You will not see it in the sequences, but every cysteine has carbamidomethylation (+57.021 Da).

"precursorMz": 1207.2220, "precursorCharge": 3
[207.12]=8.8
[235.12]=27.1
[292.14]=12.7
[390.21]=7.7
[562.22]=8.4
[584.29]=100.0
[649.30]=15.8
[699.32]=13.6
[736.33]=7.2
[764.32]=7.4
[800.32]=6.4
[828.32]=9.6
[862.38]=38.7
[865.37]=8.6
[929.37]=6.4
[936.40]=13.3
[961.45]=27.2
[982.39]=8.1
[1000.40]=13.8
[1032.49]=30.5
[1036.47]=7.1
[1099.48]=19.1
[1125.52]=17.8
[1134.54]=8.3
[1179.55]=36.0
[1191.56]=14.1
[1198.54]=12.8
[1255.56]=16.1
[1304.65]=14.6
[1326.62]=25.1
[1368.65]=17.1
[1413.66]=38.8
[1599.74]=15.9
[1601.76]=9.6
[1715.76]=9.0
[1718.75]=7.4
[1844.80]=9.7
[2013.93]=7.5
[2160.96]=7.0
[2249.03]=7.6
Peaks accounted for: 207.12 (internal-PH-CO), 235.12 (internal-PH), 292.14 (internal-PHG), 390.21 (y4), 584.29 (y6), 649.30 (internal-PHGLED), 699.32 (y7), 764.32 (b7-CH4SO), 800.32 (a7), 828.32 (b7), 862.38 (y8), 865.37 (b8-CH4SO), 929.37 (b8), 936.40 (b9-CH4SO), 961.45 (y9), 982.39 (b9-H2O), 1000.40 (b9), 1032.49 (y10), 1099.48 (b10), 1134.54 (b11-CH4SO), 1179.55 (y11), 1191.56 (b12-CH4SO), 1198.54 (b11), 1255.56 (b12), 1304.65 (b13-CH4SO), 1326.62 (y12), 1368.65 (b13), 1413.66 (y13), 1718.75 (y15)
Proposed peptide: VEM[+15.9949]EDAHTAVVGIPHGLEDW[+3.9949]SFFAVYDGHAGSR
ID confidence: 0.60

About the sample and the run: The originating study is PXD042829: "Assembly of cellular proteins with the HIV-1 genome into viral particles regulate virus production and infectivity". The material is from Homo sapiens. Sample conditions: strain: SupT1; material: Flag immunoprecipitate from cell lysate. Peptides were generated by digestion with trypsin. The instrument was Q Exactive. Fragment peaks have been charge-reduced to 1+ wherever their charge could be determined.